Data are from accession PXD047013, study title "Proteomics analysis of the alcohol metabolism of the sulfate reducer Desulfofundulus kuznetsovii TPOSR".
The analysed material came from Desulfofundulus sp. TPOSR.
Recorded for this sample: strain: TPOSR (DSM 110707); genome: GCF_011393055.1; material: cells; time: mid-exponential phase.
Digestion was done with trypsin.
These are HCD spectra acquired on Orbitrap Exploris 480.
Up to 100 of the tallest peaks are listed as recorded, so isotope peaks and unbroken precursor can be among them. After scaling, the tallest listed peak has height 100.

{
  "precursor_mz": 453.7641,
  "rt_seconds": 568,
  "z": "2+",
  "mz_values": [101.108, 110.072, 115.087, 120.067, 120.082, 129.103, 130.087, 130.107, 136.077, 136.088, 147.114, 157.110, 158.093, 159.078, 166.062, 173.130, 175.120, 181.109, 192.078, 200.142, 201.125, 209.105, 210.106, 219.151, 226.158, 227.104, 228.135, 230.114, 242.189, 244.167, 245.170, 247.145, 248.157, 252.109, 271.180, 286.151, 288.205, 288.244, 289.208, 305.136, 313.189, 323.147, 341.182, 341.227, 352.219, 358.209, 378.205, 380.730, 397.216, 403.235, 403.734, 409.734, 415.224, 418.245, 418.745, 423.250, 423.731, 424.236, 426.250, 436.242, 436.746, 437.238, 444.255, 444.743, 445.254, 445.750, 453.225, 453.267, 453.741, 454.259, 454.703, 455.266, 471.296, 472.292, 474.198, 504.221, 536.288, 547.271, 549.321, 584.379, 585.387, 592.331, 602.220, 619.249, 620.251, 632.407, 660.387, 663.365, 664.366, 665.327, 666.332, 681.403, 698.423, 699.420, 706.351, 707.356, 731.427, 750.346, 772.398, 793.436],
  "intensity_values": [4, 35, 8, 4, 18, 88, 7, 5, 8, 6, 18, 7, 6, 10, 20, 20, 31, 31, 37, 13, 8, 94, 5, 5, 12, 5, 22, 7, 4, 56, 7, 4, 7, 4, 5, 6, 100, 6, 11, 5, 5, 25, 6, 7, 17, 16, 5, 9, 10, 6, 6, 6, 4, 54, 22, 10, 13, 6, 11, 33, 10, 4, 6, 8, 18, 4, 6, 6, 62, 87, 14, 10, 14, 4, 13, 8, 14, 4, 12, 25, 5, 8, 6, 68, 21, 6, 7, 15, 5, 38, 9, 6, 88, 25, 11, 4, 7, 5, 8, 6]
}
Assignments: 101.108 K immonium, 110.072 H immonium, 129.103 y1-H2O, 130.087 y1-NH3, 130.107 y1-H2O isotope, 147.114 y1, 181.109 a2, 209.105 b2, 210.106 b2 isotope, 226.158 y2-H2O, 244.167 y2, 245.170 y2 isotope, 305.136 b3-H2O, 323.147 b3, 341.182 y3-NH3, 358.209 y3, 409.734 y7-NH3^2+, 418.245 y7^2+, 418.745 y7^2+ isotope, 445.254 precursor-NH3^2+, 455.266 int. NILN, 471.296 y4, 549.321 b5, 584.379 y5, 585.387 y5 isotope, 663.365 b6, 664.366 b6 isotope, 681.403 y6-NH3, 698.423 y6
Top candidate: AHNILNPK, probability 99%
Modifications: none
Intensity explained: 41%
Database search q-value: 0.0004
Protein match: DNA-directed RNA polymerase subunit beta' (rpoC, A0A1M6LZ86)
Neutral mass: 905.514 Da